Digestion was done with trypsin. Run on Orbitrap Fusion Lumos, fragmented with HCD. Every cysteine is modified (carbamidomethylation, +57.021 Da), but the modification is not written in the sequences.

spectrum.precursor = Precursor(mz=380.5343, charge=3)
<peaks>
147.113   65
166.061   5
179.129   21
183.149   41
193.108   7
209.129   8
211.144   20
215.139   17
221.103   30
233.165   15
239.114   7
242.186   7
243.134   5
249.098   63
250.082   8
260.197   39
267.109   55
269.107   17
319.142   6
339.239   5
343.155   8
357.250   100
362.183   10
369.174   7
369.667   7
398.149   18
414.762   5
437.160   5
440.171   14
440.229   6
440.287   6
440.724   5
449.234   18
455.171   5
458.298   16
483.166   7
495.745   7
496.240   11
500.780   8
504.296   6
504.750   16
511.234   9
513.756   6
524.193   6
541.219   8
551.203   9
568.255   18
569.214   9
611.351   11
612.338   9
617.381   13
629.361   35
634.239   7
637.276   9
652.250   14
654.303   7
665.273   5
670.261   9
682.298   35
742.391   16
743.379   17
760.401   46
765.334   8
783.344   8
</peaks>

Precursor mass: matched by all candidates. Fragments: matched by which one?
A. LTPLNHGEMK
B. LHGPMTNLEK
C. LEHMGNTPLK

C, peptide LEHMGNTPLK.

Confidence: 99%
Marked peaks:
147.11 → y1
260.20 → y2
357.25 → y3
179.13 → y3++
458.30 → y4
629.36 → y6
760.40 → y7
449.23 → y8++
513.76 → y9++
243.13 → b2
511.23 → b4
568.26 → b5
682.30 → b6
783.34 → b7
242.19 → y2-H2O
339.24 → y3-H2O
440.29 → y4-H2O
611.35 → y6-H2O
612.34 → y6-NH3
742.39 → y7-H2O
743.38 → y7-NH3
440.23 → y8-H2O++
440.72 → y8-NH3++
504.75 → y9-H2O++
362.18 → b3-H2O
665.27 → b6-NH3
765.33 → b7-H2O
215.14 → a2
654.30 → a6
183.15 → PL-CO internal
211.14 → PL internal
239.11 → EH-CO internal
249.10 → EH-H2O internal
267.11 → EH internal
269.11 → HM internal
398.15 → EHM internal
440.17 → HMGN internal
455.17 → EHMG internal